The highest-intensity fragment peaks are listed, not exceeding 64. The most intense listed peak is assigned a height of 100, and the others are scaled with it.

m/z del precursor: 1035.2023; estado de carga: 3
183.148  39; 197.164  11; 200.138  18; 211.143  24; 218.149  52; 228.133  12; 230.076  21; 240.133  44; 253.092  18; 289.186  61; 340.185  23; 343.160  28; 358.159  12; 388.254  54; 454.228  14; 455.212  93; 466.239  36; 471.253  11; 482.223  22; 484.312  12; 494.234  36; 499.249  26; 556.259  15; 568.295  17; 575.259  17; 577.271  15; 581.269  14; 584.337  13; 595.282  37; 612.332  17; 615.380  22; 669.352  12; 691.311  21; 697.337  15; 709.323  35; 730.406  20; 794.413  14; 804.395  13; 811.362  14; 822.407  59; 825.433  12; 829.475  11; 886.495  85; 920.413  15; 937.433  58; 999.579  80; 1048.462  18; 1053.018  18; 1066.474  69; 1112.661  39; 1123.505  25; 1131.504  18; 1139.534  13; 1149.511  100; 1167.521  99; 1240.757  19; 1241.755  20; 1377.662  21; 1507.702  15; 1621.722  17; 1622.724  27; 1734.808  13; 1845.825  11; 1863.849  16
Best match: AGIDHTNIDETPIEDLEKILGVDNIVAAK - firm
Chemical formula: C135H223N35O48
Calculated mass: 3102.6085 Da
Mass error: -7.5 ppm
Intensity explained: 86%
Bonds covered: 20 of 28
From protein: Uncharacterized protein (Fjoh_2234, A5FHQ8)
Measured neutral mass: 3102.585 Da
Fragment ions: {"183.148": "PI-CO internal", "200.138": "y2-H2O", "211.143": "PI internal", "218.149": "y2", "228.133": "NI internal", "230.076": "DN internal", "253.092": "DH internal", "289.186": "y3", "340.185": "PIE internal", "343.160": "NID internal", "358.159": "IDE internal", "388.254": "y4", "455.212": "PIED internal", "466.239": "a5", "484.312": "y5-NH3", "494.234": "b5", "568.295": "PIEDL internal", "575.259": "b11-H2O++", "577.271": "b6-H2O", "595.282": "b6", "615.380": "y6", "691.311": "b7-H2O", "697.337": "PIEDLE internal", "709.323": "b7", "730.406": "y7", "794.413": "a8", "804.395": "b8-H2O", "811.362": "b15++", "822.407": "b8", "829.475": "y8", "886.495": "y9", "920.413": "b9-NH3", "937.433": "b9", "999.579": "y10", "1048.462": "b10-H2O", "1053.018": "b19++", "1066.474": "b10", "1112.661": "y11", "1139.534": "a11", "1149.511": "b11-H2O", "1167.521": "b11", "1240.757": "y12", "1241.755": "y12 M+1", "1377.662": "b13", "1621.722": "b15", "1622.724": "b15 M+1", "1734.808": "b16", "1845.825": "b17-H2O", "1863.849": "b17"}

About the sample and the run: The sample analysed here came from Flavobacterium johnsoniae UW101. Recorded for this sample: strain: UW101; material: soluble fraction; extract: SDS-PAGE gel bands, trypsin digest. Cleavage enzyme: trypsin. Measurements were performed with Orbitrap Fusion Lumos as the instrument.